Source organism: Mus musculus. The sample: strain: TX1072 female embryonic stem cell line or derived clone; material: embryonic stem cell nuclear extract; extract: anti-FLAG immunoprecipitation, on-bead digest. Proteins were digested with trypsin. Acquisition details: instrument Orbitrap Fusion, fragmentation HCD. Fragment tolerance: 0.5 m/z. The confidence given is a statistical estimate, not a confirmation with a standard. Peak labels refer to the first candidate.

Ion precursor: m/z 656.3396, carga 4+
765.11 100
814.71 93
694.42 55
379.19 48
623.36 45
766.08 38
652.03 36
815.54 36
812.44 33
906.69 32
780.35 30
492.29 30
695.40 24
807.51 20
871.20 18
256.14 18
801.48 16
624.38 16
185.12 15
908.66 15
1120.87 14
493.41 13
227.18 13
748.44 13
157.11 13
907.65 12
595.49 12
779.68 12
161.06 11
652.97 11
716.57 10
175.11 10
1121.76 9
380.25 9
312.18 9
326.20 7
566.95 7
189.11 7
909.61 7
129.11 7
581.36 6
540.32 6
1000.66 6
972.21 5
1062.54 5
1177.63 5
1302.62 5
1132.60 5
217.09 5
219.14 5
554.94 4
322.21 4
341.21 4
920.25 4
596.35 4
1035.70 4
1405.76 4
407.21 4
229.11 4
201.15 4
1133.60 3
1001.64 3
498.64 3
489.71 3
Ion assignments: 175.11 (y1+), 322.21 (y2+), 379.19 (y3+), 492.29 (y4+), 623.36 (y5+), 312.18 (y5++), 694.42 (y6+), 807.51 (y7+), 906.69 (y8+), 1035.70 (y9+), 1132.60 (y10+), 566.95 (y10++), 1120.87 (y19++), 812.44 (y21+++), 189.11 (b2+), 341.21 (b7++), 908.66 (b16++), 1000.66 (b18++), 157.11 (y1-H2O+), 161.06 (a2+), 652.03 (p-H2O++++), 380.25 (y3+ M+1), 493.41 (y4+ M+1), 624.38 (y5+ M+1), 695.40 (y6+ M+1), 907.65 (y8+ M+1)
Leading candidate: GMPPPSNWRQPELPEVIAMLGFR
Confidence: 99%
Precursor error: +1.8 ppm | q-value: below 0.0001